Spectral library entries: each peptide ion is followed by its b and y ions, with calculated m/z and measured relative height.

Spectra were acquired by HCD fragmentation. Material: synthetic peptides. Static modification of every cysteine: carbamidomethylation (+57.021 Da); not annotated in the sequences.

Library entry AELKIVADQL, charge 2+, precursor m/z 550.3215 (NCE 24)
132.102 40 y1
201.087 96 b2
260.160 29 y2
314.171 17 b3
327.713 1 b6²⁺
363.231 3 b7²⁺
375.187 20 y3
393.740 1 y7²⁺
420.745 41 b8²⁺
442.266 12 b4
446.225 24 y4
450.282 3 y8²⁺
484.774 47 b9²⁺
514.803 1 y9²⁺
545.293 8 y5
555.350 28 b5
654.419 100 b6
658.377 5 y6
725.456 69 b7
786.472 14 y7
840.483 75 b8
899.556 30 y8
968.541 55 b9
1028.599 1 y9

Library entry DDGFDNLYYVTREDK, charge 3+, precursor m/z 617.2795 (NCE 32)
147.113 41 y1
231.061 100 b2
262.140 17 y2
288.083 46 b3
374.203 9 y6²⁺
391.182 5 y3
435.151 7 b4
455.735 18 y7²⁺
537.267 29 y8²⁺
593.809 21 y9²⁺
648.331 40 y5
650.830 33 y10²⁺
708.344 85 y11²⁺
747.400 57 y6
781.878 17 y12²⁺
810.389 55 y13²⁺
867.902 5 y14²⁺
910.463 91 y7
1073.526 70 y8
1186.610 10 y9

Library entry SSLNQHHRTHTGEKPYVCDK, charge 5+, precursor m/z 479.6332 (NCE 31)
147.113 28 y1
175.071 33 b2
261.123 11 y4²⁺
262.140 9 y2
391.181 100 y6²⁺
422.170 30 y3
455.229 7 y7²⁺
521.239 43 y4
530.257 10 b5
530.928 6 y13³⁺
531.265 14 b9²⁺
548.261 7 y9²⁺
576.614 43 y14³⁺
598.784 17 y10²⁺
622.301 31 y15³⁺
664.987 9 y16³⁺
667.314 7 y11²⁺
667.316 7 b6
684.302 34 y5
703.001 54 y17³⁺
781.355 66 y6